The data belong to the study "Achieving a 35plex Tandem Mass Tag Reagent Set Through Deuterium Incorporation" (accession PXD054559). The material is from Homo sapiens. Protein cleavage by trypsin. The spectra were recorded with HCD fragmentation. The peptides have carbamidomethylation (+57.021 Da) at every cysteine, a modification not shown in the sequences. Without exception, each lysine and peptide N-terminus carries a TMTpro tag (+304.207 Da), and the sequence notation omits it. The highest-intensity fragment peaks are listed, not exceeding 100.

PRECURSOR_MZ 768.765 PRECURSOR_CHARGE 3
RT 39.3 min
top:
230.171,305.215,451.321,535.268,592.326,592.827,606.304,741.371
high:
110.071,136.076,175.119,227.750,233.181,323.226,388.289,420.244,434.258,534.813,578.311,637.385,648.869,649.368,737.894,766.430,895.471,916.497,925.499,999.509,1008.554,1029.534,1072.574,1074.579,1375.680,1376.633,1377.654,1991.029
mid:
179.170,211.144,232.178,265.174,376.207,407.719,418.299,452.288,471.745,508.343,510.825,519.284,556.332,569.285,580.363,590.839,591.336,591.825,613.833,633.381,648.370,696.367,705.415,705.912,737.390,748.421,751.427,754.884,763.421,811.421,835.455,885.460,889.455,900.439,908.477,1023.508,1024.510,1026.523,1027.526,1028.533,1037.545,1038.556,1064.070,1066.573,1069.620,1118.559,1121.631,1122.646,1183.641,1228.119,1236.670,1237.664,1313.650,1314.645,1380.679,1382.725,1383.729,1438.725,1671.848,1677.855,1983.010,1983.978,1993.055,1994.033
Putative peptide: EKSDDILEEGEK
Reliability: very high, 99%
Mods: only the fixed ones
Monoisotopic mass: 2303.2678 Da
Bonds covered: 10 of 11
Protein: tRNA (guanine(27)-N(2))-dimethyltransferase (TRMT1L, Q7Z2T5)
Position in protein: 335-346
Neutral mass: 2303.273 Da
Order not shown by the fragments: S3-D4
Fragment annotation: 305.215 whole tag, 434.258 b1, 451.321 y1, 534.813 b4++, 580.363 y2, 592.326 b5++, 592.827 b5++ isotope, 637.385 y3, 648.869 b6++, 649.368 b6++ isotope, 705.415 b7++, 705.912 b7++ isotope, 748.421 y4-H2O, 766.430 y4, 895.471 y5, 1008.554 y6, 1121.631 y7, 1183.641 b5, 1236.670 y8, 1237.664 y8 isotope, 1438.725 y10